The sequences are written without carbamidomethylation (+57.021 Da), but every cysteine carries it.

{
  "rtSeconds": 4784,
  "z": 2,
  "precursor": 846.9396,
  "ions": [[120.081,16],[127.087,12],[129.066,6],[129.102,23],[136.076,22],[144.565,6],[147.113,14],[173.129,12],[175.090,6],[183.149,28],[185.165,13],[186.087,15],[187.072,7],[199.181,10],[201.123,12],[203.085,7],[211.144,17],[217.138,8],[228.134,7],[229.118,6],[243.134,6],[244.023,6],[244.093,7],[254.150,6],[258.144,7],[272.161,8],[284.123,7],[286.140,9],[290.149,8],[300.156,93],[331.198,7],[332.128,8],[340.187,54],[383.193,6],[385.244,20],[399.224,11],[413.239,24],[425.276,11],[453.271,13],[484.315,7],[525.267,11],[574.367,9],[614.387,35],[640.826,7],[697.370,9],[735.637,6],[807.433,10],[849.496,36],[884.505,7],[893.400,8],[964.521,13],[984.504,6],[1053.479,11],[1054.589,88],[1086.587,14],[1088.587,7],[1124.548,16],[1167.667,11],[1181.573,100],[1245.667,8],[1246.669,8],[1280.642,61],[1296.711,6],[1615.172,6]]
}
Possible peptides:
* ADLIVGCDGAFSAIRK | 0.99
Elemental formula: C73H121N21O23S
Calculated monoisotopic mass: 1691.8665 Da
Mass error: -1.1 ppm
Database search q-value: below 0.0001
Neutral mass: 1691.865 Da
Stretches of unproven order: A1-D2, G9-F11, S12-R15
Ions assigned: [(120.081, "immonium F"), (129.102, "y1-H2O"), (147.113, "y1"), (187.072, "b2"), (244.093, "int(DGA)"), (272.161, "a3"), (300.156, "b3"), (385.244, "a4"), (413.239, "b4"), (574.367, "y5"), (640.826, "y12 2+"), (697.370, "y13 2+"), (849.496, "y8"), (964.521, "y9"), (1124.548, "y10"), (1181.573, "y11"), (1280.642, "y12")]

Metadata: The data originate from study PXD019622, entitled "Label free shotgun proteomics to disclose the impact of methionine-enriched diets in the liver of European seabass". The biological source of the sample is Dicentrarchus labrax. The protease used was trypsin. MS used: Q Exactive.